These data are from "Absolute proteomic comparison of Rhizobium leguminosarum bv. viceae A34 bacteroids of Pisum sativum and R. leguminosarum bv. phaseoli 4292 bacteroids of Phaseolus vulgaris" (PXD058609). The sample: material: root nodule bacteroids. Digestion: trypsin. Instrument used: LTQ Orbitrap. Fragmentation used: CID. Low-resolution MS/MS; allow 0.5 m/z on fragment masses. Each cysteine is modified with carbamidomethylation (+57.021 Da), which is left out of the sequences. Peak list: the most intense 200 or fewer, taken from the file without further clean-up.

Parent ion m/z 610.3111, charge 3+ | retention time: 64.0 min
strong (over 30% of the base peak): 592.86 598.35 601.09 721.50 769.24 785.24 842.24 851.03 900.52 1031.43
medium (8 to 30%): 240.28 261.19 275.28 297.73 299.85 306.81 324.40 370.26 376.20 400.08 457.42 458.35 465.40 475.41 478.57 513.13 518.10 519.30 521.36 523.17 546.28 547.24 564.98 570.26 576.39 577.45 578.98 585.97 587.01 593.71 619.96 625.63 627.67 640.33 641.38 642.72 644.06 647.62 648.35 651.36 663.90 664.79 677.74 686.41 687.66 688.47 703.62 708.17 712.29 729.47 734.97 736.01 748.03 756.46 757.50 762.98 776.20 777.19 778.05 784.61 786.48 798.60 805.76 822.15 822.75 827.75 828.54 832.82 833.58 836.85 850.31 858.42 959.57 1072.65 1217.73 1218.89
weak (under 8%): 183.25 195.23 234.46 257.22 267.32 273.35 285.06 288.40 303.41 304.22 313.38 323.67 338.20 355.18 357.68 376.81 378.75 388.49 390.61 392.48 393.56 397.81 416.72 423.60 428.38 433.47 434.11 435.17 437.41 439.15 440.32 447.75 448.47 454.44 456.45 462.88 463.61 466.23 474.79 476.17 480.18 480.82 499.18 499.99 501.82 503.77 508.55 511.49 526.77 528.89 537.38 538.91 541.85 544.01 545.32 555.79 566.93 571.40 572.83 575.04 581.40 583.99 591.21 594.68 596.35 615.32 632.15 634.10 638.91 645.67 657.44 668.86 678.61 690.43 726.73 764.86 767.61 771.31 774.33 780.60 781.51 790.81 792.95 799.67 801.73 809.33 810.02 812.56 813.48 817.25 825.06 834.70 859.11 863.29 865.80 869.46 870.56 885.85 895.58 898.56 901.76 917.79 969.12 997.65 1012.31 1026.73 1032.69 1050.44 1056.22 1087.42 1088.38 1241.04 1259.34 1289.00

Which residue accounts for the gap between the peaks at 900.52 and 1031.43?
The spacing of 130.91 matches methionine (M), whose residue mass is 131.04.

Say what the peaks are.
y2 +QK (275.28) | y4 +SL (475.41) | y6 +WH (798.60) | y7^2+ +M (465.40) | y8^2+ +D (523.17) | y11^2+ +PAA (642.72) | y13^2+ +ER (785.24) | y14^2+ +F (858.42) | b2 +LF (261.19) | b4 +ER (546.28) | b8 (900.52) | b9 +M (1031.43) | b10 +W (1217.73) | b12^2+ +HS (721.50) | b13^2+ +L (778.05) | b14^2+ +Q (842.24) | y3-H2O (370.26) | y4-NH3 (458.35) | y6 M+1 (799.67) | b10 M+1 (1218.89)

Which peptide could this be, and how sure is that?
LFERPAADMWHSLQK
Posterior probability: 99%

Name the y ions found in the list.
y2, y4, y6, y7, y8, y11, y13 and y14.

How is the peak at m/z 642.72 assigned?
The identity of the m/z 642.72 peak is y11^2+: the last 11 residues (PAADMWHSLQK), charge 2+.

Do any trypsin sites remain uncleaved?
None.

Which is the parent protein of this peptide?
Hydroxyacylglutathione hydrolase (gloB, A0A8G2MNG1, Rhizobium leguminosarum), residues 144 to 158.